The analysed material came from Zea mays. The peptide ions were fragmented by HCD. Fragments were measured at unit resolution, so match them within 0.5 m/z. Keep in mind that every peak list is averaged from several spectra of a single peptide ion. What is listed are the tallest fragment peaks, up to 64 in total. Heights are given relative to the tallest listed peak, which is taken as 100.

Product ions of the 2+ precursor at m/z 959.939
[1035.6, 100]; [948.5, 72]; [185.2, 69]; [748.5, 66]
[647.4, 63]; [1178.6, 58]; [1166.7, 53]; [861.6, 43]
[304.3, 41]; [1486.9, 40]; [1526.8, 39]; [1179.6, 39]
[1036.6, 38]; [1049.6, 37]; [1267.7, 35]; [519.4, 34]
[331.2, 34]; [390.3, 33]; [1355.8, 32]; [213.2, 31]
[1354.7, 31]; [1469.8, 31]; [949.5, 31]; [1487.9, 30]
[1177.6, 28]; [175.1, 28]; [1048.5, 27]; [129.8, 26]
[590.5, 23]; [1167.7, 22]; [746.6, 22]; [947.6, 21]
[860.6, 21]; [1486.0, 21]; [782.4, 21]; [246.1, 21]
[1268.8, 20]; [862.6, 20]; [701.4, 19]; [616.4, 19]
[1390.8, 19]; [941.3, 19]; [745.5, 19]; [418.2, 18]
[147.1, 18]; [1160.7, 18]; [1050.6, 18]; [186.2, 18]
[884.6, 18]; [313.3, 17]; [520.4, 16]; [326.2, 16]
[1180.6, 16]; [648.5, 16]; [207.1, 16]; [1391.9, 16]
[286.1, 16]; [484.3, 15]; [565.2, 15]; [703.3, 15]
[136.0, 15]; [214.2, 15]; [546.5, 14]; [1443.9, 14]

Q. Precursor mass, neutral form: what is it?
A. 1917.863 Da, from (m/z − 1.00728) × 2.

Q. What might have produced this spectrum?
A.
1. FSSAGDSTMSSLTGAEGSVK (confidence 99%)

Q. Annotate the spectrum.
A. y1+ at 147.1, y2+ at 246.1, y4+ at 390.3, y5+ at 519.4, y6+ at 590.5, y7+ at 647.4, y8+ at 748.5, y9+ at 861.6, y10+ at 948.5, y11+ at 1035.6, y12+ at 1166.7, y13+ at 1267.7, y14+ at 1354.7, y15+ at 1469.8, y16+ at 1526.8, b6+ at 565.2, b9+ at 884.6, b3-H2O+ at 304.3, a2+ at 207.1, y7+ 13C at 648.5, y9+ 13C at 862.6, y10+ 13C at 949.5, y11+ 13C at 1036.6, y12+ 13C at 1167.7, y13+ 13C at 1268.8, y14+ 13C at 1355.8